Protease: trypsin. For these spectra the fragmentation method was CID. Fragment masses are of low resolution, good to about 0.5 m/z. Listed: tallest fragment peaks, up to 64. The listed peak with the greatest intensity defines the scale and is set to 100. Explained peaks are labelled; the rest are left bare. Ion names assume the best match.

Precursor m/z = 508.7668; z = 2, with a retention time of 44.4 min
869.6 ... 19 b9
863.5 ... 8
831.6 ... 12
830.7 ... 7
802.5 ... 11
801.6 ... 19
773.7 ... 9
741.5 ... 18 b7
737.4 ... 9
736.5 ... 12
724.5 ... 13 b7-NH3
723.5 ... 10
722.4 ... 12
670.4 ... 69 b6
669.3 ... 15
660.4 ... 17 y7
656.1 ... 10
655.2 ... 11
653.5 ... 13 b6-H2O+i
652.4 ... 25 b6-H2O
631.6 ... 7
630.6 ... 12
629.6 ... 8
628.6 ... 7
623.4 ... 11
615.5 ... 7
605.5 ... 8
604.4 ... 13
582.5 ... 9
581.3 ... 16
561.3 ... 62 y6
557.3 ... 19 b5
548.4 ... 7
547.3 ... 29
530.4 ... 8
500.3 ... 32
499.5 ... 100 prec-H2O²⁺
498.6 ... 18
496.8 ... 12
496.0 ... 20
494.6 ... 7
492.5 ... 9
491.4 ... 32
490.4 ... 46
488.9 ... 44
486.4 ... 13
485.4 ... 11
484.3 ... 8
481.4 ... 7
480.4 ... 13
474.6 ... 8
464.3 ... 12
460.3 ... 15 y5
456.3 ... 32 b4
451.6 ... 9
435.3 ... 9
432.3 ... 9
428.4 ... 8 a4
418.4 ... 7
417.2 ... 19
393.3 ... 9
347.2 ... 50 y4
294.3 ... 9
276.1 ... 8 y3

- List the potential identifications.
  LENVTIAGAE - firm, 99%

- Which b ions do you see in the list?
  b4, b5, b6, b7 and b9.

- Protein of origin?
  PmbA protein (SAMN02745229_00646, A0A1M5TWX6, Butyrivibrio fibrisolvens), residues 415 to 424.

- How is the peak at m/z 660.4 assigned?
  The identity of the m/z 660.4 peak is y7: the last 7 residues (VTIAGAE), charge 1+.